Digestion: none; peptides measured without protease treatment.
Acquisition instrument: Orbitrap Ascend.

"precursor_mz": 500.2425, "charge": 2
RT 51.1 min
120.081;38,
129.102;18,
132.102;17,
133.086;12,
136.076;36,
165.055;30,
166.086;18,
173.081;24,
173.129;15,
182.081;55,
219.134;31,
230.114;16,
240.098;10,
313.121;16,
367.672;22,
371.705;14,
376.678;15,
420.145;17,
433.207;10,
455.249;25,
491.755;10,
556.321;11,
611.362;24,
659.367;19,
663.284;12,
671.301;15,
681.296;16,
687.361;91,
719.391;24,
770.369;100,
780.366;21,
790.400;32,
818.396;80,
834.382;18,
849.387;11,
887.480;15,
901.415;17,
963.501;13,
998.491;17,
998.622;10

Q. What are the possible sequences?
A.
1. TQVRAMMY (prob. 0.99)

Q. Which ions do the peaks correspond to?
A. {"y6": 770.369, "b6": 687.361, "b7": 818.396, "y1": 182.081, "Imm-Y": 136.076, "a6": 659.367, "y2": 313.121, "b2": 230.114, "y5": 671.301, "b5": 556.321}